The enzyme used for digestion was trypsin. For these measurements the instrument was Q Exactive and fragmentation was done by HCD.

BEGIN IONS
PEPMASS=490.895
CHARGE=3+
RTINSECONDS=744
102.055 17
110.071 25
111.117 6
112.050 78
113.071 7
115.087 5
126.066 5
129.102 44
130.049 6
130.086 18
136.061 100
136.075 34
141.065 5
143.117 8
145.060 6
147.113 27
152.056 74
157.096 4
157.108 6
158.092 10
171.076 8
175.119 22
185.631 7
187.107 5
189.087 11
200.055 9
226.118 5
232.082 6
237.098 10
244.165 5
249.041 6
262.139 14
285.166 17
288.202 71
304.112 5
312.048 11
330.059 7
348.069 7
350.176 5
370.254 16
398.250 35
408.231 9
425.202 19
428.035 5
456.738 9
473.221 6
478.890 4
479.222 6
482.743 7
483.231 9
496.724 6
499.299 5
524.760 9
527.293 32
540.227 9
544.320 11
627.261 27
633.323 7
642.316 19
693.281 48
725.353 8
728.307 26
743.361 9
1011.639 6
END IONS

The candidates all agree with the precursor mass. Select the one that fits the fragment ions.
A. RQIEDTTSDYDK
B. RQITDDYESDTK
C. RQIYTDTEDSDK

Candidate A.

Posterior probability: 0.99
Marked peaks:
147.113 y1
262.139 y2
425.202 y3
540.227 y4
627.261 y5
728.307 y6
285.166 b2
398.250 b3
527.293 b4
642.316 b5
743.361 b6
129.102 y1-H2O
130.086 y1-NH3
725.353 b6-H2O
370.254 a3
499.299 a4
304.112 internal TSD
102.055 immonium E
136.075 immonium Y